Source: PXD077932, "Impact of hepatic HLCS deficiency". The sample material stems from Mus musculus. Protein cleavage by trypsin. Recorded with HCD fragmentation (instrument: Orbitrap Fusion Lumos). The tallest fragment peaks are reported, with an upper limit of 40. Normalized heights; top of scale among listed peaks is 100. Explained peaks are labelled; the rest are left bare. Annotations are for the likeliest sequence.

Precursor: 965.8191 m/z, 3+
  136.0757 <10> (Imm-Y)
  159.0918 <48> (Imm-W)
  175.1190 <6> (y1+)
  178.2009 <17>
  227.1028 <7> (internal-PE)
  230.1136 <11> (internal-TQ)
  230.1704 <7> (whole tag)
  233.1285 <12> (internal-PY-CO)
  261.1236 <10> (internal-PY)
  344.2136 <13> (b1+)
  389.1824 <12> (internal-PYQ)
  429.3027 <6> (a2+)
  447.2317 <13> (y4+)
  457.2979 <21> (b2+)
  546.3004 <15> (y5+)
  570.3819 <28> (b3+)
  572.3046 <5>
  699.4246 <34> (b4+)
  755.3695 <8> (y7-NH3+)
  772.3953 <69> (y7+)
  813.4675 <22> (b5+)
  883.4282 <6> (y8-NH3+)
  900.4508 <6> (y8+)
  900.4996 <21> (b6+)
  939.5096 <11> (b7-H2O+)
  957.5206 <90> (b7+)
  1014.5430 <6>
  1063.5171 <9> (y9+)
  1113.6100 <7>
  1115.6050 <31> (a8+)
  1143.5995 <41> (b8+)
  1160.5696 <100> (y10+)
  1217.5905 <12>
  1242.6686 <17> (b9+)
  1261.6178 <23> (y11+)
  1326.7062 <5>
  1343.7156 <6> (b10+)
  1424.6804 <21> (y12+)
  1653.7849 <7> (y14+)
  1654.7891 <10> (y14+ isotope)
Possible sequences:
1. (tmt)-NLLENSGWVTQYTPYQPEVSQGR, firm
Modifications: a TMT 6/10/11-plex tag on the N-terminus
Formula: C126[13C]4H196N33[15N]O41
Intensity explained: 94%
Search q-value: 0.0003
Protein's organism: Mus musculus
Precursor neutral mass: 2894.435 Da
Order not fixed by the main ion series: P17-E18, S20-G22